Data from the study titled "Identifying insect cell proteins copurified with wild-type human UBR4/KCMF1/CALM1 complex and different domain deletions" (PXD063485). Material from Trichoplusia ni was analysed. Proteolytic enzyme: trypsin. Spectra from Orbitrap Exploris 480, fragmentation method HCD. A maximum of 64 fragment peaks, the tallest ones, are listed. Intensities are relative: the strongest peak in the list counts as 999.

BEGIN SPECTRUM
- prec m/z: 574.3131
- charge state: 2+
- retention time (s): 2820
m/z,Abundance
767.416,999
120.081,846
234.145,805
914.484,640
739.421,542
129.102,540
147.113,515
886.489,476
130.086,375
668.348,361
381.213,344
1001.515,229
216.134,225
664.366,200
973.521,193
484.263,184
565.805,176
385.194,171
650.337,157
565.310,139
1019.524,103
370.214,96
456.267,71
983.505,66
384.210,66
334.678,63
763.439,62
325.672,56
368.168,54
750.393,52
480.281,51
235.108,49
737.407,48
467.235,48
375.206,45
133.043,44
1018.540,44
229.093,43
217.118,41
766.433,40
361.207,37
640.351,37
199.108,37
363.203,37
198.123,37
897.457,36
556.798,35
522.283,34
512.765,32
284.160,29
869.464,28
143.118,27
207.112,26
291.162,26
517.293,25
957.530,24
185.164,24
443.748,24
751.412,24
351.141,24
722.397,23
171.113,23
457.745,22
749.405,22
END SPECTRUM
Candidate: NNRVPSVFSK - high
Modifications: none | Theoretical neutral mass: 1146.6146 Da | Protein: Small ribosomal subunit protein uS4 (LOC113502023, A0A7E5WFJ6) | Species: Trichoplusia ni | Neutral mass: 1146.612 Da | Order not fixed by the main ion series: none
Interpreted peaks:
- 120.081: F immonium
- 129.102: y1-H2O
- 130.086: y1-NH3
- 147.113: y1
- 207.112: internal FS-CO
- 216.134: y2-H2O
- 217.118: y2-NH3
- 229.093: b2
- 234.145: y2
- 235.108: internal FS
- 284.160: y5++
- 291.162: b5++
- 325.672: b6-H2O++
- 334.678: b6++
- 363.203: y3-H2O
- 368.168: b3-NH3
- 375.206: b7-H2O++
- 381.213: y3
- 384.210: b7++
- 385.194: b3
- 456.267: a4
- 457.745: b8++
- 467.235: b4-NH3
- 480.281: y4
- 484.263: b4
- 517.293: y9++
- 565.310: parent-H2O++
- 565.805: parent-NH3++
- 640.351: a6
- 650.337: b6-H2O
- 664.366: y6
- 668.348: b6
- 739.421: a7
- 749.405: b7-H2O
- 750.393: b7-NH3
- 763.439: y7
- 767.416: b7
- 886.489: a8
- 897.457: b8-NH3
- 914.484: b8
- 973.521: a9
- 983.505: b9-H2O
- 1001.515: b9